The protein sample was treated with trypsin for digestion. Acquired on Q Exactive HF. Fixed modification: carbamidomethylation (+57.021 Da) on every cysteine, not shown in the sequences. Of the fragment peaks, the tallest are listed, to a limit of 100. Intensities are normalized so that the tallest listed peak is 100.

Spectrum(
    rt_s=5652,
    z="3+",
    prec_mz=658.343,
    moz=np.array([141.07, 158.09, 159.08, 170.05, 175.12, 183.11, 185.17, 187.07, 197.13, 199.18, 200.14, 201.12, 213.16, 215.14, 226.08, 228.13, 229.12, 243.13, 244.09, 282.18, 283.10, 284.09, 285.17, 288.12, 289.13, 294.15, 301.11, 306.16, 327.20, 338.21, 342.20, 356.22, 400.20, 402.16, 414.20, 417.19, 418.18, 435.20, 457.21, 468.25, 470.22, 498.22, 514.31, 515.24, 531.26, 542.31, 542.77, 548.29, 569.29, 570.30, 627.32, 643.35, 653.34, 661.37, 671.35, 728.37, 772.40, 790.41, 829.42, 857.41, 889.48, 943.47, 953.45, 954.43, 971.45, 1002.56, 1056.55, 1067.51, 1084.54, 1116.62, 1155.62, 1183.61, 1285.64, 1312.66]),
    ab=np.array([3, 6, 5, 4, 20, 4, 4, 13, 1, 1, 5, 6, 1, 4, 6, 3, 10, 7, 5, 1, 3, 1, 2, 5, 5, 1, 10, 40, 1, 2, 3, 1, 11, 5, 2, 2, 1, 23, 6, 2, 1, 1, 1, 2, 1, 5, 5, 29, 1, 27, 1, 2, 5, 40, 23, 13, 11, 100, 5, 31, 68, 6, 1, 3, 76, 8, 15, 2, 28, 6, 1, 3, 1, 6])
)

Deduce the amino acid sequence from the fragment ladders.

Precursor m/z 658.343, charge 3+, neutral mass 1972.007 Da.

y series, C-terminal residue first, counted from water plus a proton (19.018):
y1 175.12: +156.10 = R
y2 306.16: +131.04 = M
y3 435.20: +129.04 = E
y4 548.29: +113.09 = L/I
y5 661.37: +113.08 = L/I
y6 790.41: +129.04 = E
y7 889.48: +99.07 = V
y8 1002.56: +113.08 = L/I
y9 1116.62: +114.06 = N
Intact peptide (MH+) less the final y ion: 856.39 = a gap, not read here

Starting from a proton (1.007), the b series reads from the N-terminus:
b2 285.17: +284.16 = a gap that may be Q + R (this step gives no order)
b3 400.20: +115.03 = D
b4 457.21: +57.01 = G
b5 570.30: +113.09 = L/I
b6 671.35: +101.05 = T
b7 728.37: +57.02 = G
b8 857.41: +129.04 = E
b9 971.45: +114.04 = N
b10 1084.54: +113.09 = L/I
b11 1183.61: +99.07 = V
b12 1312.66: +129.05 = E

Partial sequence: [284.16]DGLTGENLVELLEMR. L stands for leucine or isoleucine, which have the same mass.

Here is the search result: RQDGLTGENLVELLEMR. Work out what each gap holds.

284.16: RQ, 284.160 by calculation
Calculated mass 1972.005 Da; observed 1972.007 Da.

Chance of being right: 99%
Assigned peaks:
141.07	int TG-H2O
158.09	y1-NH3
159.08	int TG
175.12	y1
185.17	int LV-CO
187.07	int GE
197.13	int LT-H2O
200.14	int NL-CO
201.12	int VE-CO
213.16	int LV
215.14	int LT
228.13	int NL
229.12	int VE
243.13	int EL
244.09	int QD
285.17	b2
288.12	int TGE
289.13	y2-NH3
301.11	int QDG
306.16	y2
327.20	int NLV
342.20	int LVE
400.20	b3
402.16	int TGEN
414.20	int QDGL
417.19	y3-H2O
418.18	y3-NH3
435.20	y3
457.21	b4
531.26	y4-NH3
542.31	a5
542.77	b10++
548.29	y4
570.30	b5
643.35	a6
653.34	b6-H2O
661.37	y5
671.35	b6
728.37	b7
772.40	y6-H2O
790.41	y6
829.42	a8
857.41	b8
889.48	y7
943.47	a9
953.45	b9-H2O
954.43	b9-NH3
971.45	b9
1002.56	y8
1056.55	a10
1067.51	b10-NH3
1084.54	b10
1116.62	y9
1183.61	b11
1285.64	y11-NH3
1312.66	b12